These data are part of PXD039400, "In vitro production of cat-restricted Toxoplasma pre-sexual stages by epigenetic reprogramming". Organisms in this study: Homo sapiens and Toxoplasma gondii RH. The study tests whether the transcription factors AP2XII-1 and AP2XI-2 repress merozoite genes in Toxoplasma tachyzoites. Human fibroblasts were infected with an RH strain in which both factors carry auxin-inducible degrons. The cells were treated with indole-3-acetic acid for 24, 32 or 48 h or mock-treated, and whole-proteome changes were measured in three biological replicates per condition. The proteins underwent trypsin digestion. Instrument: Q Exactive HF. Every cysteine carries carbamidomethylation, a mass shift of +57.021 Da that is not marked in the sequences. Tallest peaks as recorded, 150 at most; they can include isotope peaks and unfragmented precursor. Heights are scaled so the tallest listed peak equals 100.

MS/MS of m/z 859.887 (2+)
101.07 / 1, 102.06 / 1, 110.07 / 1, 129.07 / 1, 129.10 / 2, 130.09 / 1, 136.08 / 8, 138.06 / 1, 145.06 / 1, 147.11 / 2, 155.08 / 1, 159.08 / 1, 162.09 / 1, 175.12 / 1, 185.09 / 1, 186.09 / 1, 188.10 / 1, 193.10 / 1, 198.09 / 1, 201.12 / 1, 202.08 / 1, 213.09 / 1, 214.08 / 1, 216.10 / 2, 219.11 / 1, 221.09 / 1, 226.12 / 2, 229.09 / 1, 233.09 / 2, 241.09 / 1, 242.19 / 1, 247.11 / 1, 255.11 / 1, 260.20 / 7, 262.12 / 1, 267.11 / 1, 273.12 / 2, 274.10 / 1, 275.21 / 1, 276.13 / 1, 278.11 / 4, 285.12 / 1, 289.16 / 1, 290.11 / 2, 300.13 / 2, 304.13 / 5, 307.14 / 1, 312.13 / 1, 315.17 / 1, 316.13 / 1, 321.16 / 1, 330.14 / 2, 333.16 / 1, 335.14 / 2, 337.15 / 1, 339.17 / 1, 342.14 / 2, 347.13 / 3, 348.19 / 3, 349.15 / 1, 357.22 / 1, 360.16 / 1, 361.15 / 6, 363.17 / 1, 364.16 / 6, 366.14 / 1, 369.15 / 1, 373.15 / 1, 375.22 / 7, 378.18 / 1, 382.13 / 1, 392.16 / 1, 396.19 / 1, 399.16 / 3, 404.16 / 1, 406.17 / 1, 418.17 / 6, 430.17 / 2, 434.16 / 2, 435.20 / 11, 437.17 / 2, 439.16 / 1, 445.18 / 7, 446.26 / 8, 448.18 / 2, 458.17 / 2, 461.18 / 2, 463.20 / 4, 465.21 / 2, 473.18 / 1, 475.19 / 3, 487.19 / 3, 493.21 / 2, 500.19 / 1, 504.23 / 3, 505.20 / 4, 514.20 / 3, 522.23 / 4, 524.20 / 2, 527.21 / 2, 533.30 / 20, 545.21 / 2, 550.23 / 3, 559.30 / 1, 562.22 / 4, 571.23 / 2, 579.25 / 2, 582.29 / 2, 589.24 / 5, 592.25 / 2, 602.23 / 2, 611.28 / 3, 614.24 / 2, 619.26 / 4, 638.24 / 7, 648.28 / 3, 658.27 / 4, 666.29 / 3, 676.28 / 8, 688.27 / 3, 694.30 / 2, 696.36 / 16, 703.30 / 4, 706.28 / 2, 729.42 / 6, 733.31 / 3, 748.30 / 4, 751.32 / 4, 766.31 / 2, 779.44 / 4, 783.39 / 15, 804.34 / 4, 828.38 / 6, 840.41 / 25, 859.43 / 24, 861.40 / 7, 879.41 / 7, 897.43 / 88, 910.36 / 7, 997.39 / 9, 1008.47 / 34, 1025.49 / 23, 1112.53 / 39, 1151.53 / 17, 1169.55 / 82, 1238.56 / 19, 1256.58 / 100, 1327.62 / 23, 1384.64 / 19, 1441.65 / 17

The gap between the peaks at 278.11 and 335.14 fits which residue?
Gap 57.03: glycine (G), residue mass 57.02.

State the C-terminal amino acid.
Lysine (K)

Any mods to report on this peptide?
No, none to report.

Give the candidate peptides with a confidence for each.
1. GGYGGASGSQGGSYSADLK 99%

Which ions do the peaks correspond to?
imm Q 101.07
internal GA 129.07
y1-H2O+ 129.10
y1-NH3+ 130.09
imm Y 136.08
internal SG 145.06
y1+ 147.11
internal AS 159.08
internal QG 186.09
internal SQ-CO 188.10
internal GY-CO 193.10
internal SQ-H2O 198.09
internal GGS 202.08
internal SQ 216.10
internal GY 221.09
y2-H2O+ 242.19
internal GSQ-H2O 255.11
y2+ 260.20
internal GSQ 273.12
b3+ 278.11
a4+ 307.14
internal GSQG 330.14
b4+ 335.14
internal YGGA 349.15
y3-H2O+ 357.22
internal SGSQ 360.16
a5+ 364.16
y3+ 375.22
b5+ 392.16
a6+ 435.20
internal YSAD 437.17
b6-H2O+ 445.18
y4+ 446.26
b6+ 463.20
y5+ 533.30
b8-H2O+ 589.24
y6+ 696.36
y7+ 783.39
b10-H2O+ 804.34
y8+ 840.41
y9+ 897.43
y10-NH3+ 1008.47
y10+ 1025.49
y11+ 1112.53
y12-H2O+ 1151.53
y12+ 1169.55
y13-H2O+ 1238.56
y13+ 1256.58
y14+ 1327.62
y15+ 1384.64

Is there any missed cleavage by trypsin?
None present.

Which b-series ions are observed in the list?
b3, b4, b5 and b6.

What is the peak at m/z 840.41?
Identity of m/z 840.41: y8+ - the last 8 residues (GSYSADLK), charge 1+.